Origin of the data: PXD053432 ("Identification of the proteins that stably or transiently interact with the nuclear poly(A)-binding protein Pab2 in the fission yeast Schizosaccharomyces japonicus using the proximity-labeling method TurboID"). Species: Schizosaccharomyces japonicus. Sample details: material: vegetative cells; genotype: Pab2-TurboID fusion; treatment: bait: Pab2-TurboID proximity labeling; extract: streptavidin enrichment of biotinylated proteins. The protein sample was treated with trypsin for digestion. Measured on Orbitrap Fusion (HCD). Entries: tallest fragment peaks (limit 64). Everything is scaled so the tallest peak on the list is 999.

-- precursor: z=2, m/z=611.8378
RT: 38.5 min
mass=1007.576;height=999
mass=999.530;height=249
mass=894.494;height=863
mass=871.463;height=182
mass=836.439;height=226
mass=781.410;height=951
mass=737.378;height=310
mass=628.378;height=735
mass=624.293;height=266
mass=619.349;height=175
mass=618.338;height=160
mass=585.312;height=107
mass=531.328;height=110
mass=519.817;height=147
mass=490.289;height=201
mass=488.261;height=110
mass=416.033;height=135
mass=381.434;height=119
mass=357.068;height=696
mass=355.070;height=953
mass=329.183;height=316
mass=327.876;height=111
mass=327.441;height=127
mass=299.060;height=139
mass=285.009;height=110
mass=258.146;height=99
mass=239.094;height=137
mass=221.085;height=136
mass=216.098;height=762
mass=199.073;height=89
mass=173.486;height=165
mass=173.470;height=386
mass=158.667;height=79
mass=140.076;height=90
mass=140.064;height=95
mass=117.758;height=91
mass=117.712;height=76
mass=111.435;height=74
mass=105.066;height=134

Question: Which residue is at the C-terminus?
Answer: Lysine, symbol K.

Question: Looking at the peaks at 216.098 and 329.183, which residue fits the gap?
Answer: A difference of 113.085 is observed; it matches leucine or isoleucine (L/I), residue mass 113.084.

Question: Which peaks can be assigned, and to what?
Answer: y4 = 490.289, y6 +YQ = 781.410, y7 +L = 894.494, y8 +L = 1007.576, b2 +SQ = 216.098, b3 +L = 329.183, y2-H2O = 258.146, b2-NH3 = 199.073

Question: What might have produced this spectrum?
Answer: SQLLYQTLEK, 0.99

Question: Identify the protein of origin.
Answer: Phosphoserine aminotransferase (ser1, B6K167), residues 300 to 309.

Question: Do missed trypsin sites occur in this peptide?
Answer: There are none.

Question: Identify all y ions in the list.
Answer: y4, y6, y7 and y8.